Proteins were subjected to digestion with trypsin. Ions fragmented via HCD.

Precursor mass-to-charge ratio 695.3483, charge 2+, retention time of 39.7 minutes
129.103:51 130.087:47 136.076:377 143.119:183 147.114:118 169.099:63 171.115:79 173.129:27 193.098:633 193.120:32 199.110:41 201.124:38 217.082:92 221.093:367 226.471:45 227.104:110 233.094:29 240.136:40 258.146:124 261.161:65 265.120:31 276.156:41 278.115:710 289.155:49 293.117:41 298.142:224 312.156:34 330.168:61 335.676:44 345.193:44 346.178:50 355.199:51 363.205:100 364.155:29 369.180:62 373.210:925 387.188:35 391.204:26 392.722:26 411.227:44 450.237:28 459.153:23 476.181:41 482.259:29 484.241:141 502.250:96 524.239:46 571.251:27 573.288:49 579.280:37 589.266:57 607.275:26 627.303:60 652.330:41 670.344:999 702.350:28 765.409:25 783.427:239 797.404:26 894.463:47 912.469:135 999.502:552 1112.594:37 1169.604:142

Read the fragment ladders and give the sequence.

The precursor ion (m/z 695.3483, charge 2+) has a neutral mass of 1388.682 Da.

y fragments, read from the C-terminus, starting with one water and one proton (19.018):
y1 147.114: +128.096 = K
y2 276.156: +129.042 = E
y3 373.210: +97.054 = P
y4 502.250: +129.040 = E
y5 573.288: +71.038 = A
y6 670.344: +97.056 = P
y7 783.427: +113.083 = L/I
y8 912.469: +129.042 = E
y9 999.502: +87.033 = S
y10 1112.594: +113.092 = L/I
y11 1169.604: +57.010 = G
Remainder from the last y ion to MH+: 220.09 = a gap that could be G + Y

b ions: N-terminus first, starting mass one proton (1.007):
b2 221.093: +220.086 = a gap that could be G + Y
b3 278.115: +57.022 = G
b4 391.204: +113.089 = L/I
b6 607.275: +216.071 = a gap that could be D + T, or E + S

Partial sequence: [220.086]GLSELPAEPEK. L is written for L/I.

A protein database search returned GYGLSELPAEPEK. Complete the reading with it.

220.086 = GY (calculated 220.085)
Whole peptide: calculated 1388.682 Da, measured 1388.682.

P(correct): 99%
Explained peaks:
mz,ion
670.344,y6+
373.210,y3+
278.115,b3+
193.098,a2+
999.502,y9+
136.076,Y immonium
221.093,b2+
783.427,y7+
298.142,internal PAE
143.119,internal GL-CO
1169.604,y11+
484.241,y4-H2O+
912.469,y8+
258.146,y2-H2O+
147.114,y1+
227.104,internal EP
363.205,a4+
502.250,y4+
217.082,internal SE
171.115,internal GL
169.099,internal PA
330.168,internal LSE
589.266,b6-H2O+
355.199,y3-H2O+
129.103,y1-H2O+
573.288,y5+
130.087,y1-NH3+
894.463,y8-H2O+
524.239,internal PAEPE
335.676,y6++
411.227,internal ELPA
652.330,y6-H2O+
276.156,y2+
199.110,internal EP-CO
201.124,internal LS
579.280,a6+
1112.594,y10+
387.188,internal GLSE
312.156,internal LSE-H2O
702.350,b7-H2O+
173.129,internal LS-CO
391.204,b4+
607.275,b6+
765.409,y7-H2O+